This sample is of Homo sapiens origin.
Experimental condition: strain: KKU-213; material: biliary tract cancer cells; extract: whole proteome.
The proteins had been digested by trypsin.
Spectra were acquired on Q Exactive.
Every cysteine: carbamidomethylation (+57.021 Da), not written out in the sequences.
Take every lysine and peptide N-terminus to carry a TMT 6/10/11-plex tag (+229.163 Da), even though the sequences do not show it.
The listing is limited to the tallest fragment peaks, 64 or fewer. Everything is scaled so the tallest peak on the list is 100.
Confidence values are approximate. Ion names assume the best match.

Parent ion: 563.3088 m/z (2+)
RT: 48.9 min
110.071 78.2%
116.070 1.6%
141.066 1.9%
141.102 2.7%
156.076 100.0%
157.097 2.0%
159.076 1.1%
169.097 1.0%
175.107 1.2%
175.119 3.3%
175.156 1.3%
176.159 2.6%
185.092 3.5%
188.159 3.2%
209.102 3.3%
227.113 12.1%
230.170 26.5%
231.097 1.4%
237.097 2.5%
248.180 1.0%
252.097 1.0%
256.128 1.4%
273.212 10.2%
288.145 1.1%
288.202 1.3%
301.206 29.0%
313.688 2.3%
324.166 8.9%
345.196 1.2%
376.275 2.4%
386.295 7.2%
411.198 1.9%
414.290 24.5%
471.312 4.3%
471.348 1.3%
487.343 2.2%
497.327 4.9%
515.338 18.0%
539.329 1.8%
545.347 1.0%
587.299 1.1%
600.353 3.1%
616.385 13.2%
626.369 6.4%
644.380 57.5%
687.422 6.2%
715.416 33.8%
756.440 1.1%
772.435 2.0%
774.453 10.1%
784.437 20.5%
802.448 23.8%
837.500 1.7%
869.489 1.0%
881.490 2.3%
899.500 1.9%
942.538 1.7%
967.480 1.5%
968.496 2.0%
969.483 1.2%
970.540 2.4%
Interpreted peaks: 156.076 [y1+], 110.071 [H immonium], 644.380 [b4+], 715.416 [b5+], 301.206 [b1+], 230.170 [cleaved tag], 414.290 [b2+], 802.448 [b6+], 784.437 [b6-H2O+], 515.338 [b3+], 616.385 [a4+], 227.113 [y2+], 273.212 [a1+], 774.453 [a6+], 324.166 [y3+], 386.295 [a2+], 626.369 [b4-H2O+], 687.422 [a5+], 497.327 [b3-H2O+], 185.092 [SP internal], 209.102 [y2-H2O+], 141.102 [PA-CO internal], 970.540 [b8+], 881.490 [b7-H2O+], 487.343 [a3+], 157.097 [SP-CO internal], 141.066 [AS-H2O internal], 899.500 [b7+], 411.198 [y4+], 942.538 [a8+], 231.097 [TE internal], 256.128 [ASP internal], 159.076 [AS internal], 169.097 [PA internal]
Call: AITEASPAH [firm]
Modifications: only the fixed ones | Formula: C46[13C]4H81N12[15N]O16 | Mass error: +0.2 ppm | Explained intensity: 91% | Taxon: Homo sapiens | Stretches of unproven order: none